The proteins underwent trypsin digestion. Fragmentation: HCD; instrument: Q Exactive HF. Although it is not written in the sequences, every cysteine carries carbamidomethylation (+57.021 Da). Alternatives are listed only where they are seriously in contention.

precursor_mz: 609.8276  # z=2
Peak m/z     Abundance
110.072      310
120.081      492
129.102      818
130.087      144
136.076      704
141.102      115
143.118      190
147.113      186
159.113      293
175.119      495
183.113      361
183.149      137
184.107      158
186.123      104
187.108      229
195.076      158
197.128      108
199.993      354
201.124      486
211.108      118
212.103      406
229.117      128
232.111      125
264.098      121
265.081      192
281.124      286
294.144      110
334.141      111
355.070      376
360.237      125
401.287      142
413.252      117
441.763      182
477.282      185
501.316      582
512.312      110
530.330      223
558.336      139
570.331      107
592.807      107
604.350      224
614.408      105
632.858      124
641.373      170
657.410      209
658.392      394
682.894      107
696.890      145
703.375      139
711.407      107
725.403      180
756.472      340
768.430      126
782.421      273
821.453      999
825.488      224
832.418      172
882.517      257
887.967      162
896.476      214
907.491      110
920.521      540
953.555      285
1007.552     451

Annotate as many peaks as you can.
175.12 y1 +R | 401.29 y3 +LL | 530.33 y4 +E | 658.39 y5 +Q | 821.45 y6 +Y | 920.52 y7 +V | 1007.55 y8 +S | 212.10 b2 +NP | 195.08 b2-17 | 281.12 b3-18 | 184.11 a2 | 136.08 Y immonium

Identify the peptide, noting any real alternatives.
NPSVYQELLR
Confidence in the match: near certain, 99%

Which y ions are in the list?
y1, y3, y4, y5, y6, y7 and y8.

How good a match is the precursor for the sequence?
Calculated m/z 609.8275 implies an error of +0.2 ppm.

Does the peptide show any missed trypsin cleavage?
Count: 0.